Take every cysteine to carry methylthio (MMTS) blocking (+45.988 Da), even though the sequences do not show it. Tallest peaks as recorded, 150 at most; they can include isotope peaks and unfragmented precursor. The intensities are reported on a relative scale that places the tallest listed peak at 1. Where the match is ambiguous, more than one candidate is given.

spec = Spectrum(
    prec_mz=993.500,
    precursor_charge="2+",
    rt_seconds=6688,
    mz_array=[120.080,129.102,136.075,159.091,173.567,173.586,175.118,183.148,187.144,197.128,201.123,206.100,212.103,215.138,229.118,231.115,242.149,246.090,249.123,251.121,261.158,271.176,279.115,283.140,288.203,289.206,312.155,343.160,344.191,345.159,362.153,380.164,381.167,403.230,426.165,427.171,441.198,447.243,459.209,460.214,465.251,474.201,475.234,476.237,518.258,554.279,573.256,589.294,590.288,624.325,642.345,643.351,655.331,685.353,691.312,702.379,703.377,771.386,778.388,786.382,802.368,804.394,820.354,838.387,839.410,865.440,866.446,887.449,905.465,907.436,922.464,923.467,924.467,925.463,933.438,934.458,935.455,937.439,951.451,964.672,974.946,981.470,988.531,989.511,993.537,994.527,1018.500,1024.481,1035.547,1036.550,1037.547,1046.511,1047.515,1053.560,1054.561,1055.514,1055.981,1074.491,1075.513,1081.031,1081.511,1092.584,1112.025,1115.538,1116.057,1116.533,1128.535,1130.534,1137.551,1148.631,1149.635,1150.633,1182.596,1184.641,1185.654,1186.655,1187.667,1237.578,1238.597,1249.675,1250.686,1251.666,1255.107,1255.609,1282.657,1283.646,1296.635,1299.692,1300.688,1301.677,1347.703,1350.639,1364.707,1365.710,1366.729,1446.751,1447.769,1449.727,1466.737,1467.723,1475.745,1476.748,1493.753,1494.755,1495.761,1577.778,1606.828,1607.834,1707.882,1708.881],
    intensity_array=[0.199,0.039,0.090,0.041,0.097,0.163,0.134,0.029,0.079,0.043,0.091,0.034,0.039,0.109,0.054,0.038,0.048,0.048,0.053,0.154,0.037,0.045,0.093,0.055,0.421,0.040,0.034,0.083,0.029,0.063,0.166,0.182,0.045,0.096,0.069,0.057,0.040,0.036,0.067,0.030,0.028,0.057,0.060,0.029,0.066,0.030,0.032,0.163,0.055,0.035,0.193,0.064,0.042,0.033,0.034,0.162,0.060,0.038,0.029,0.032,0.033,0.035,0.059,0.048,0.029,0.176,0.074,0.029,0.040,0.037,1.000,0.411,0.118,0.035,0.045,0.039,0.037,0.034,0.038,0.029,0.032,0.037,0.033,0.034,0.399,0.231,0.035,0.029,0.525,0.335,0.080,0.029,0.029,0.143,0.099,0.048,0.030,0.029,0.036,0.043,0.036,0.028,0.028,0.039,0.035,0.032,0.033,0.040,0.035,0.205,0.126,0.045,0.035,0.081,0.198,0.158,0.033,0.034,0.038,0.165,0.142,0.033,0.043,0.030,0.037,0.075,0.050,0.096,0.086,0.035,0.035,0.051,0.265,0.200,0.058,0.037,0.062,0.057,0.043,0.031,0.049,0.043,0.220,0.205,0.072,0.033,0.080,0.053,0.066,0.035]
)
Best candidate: MFTLEDTLLGYIADDLR, firm
Mods: none
Theoretical neutral mass: 1984.9816 Da
Intensity explained: 60%
Bonds covered: 15 of 16
Residues whose order the peaks leave open: M1-F2
Assignments: y8 (922.46), y9 (1035.55), y2 (288.20), y8 M+1 (923.47), y9 M+1 (1036.55), y12 (1364.71), y13 (1493.75), y10 (1148.63), y13 M+1 (1494.76), y12 M+1 (1365.71), imm(F) (120.08), b3 (380.16), y7 (865.44), b3-H2O (362.15), y11 (1249.68), y5 (589.29), y6 (702.38), a2 (251.12), y11 M+1 (1250.69), y1 (175.12), y10 M+1 (1149.64), y8 M+2 (924.47), int(TL) (215.14), y3 (403.23), b2 (279.12), int(DL-CO) (201.12), imm(Y) (136.08), y9 M+2 (1037.55), y14 (1606.83), int(TL-CO) (187.14), y7 M+1 (866.45), y13 M+2 (1495.76), int(TLED) (459.21), y4 (518.26), y15 (1707.88), b4-H2O (475.23), y6 M+1 (703.38), b7-H2O (820.35), int(DL) (229.12), y14 M+1 (1607.83), int(FT) (249.12), y13-H2O (1475.75), y2-NH3 (271.18), b8-H2O (933.44), b3 M+1 (381.17), y10 M+2 (1150.63), int(TL-H2O) (197.13), y13-H2O M+1 (1476.75), y2 M+1 (289.21), b8 (951.45), int(FT-H2O) (231.12), y15 M+1 (1708.88), y8 M+3 (925.46), y6-NH3 (685.35), int(TLED) M+1 (460.21), b4-H2O M+1 (476.24)

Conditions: The sample material stems from Mus musculus. Experimental condition: material: lacrimal gland; strain: NOR/LtJ (NOD-derived); health: Sjögren's disease model (dry eye); time: 38 weeks of age; extract: urea lysate, S-Trap tryptic digest. Proteins were cut into peptides with trypsin. Which instrument and fragmentation? Orbitrap Fusion ETD and HCD.